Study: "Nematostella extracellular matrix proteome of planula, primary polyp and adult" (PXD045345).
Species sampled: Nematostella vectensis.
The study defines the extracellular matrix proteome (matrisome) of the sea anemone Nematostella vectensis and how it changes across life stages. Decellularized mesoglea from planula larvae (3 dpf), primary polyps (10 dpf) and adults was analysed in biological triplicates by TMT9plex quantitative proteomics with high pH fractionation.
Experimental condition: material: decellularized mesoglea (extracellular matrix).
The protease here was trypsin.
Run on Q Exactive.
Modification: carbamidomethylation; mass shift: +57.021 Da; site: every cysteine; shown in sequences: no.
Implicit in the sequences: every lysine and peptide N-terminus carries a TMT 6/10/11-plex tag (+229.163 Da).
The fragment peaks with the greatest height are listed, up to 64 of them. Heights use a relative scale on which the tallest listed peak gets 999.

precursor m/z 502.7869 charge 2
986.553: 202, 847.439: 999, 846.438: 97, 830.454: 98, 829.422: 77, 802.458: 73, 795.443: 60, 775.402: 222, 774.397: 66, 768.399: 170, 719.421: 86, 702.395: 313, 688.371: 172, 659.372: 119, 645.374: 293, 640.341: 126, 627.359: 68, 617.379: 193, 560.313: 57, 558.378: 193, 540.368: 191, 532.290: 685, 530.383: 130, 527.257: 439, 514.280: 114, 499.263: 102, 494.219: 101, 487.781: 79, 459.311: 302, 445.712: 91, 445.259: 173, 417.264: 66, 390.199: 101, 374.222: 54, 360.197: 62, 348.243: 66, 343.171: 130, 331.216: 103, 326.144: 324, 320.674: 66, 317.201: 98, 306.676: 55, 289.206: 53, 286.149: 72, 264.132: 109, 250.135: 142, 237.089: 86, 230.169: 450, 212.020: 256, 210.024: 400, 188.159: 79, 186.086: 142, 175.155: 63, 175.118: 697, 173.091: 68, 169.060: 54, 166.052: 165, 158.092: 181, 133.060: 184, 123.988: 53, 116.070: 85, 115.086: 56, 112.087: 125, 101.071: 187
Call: SGASIGQR, 99%
Mods: only the fixed ones; Formula: C38[13C]4H74N13[15N]O14; Calculated monoisotopic mass: 1003.5613 Da; Intensity explained: 40%; Cleavages seen: 7 of 7; Observed mass: 1003.559 Da; Residues whose order the peaks leave open: none
Fragment annotation: y1+ +R (175.118), y3+ +GQ (360.197), y5+ +SI (560.313), y7+ +GA (688.371), b1+ +S (317.201), b2+ +G (374.222), b3+ +A (445.259), b4+ +S (532.290), b5+ +I (645.374), b6+ +G (702.395), b7+ +Q (830.454), y1-NH3+ (158.092), y2-NH3+ (286.149), y3-NH3+ (343.171), b4-H2O+ (514.280), b5-H2O+ (627.359), a1+ (289.206), a3+ (417.264), a5+ (617.379), a7+ (802.458), Imm-Q (101.071), Imm-R-NH3 (112.087), whole tag (230.169)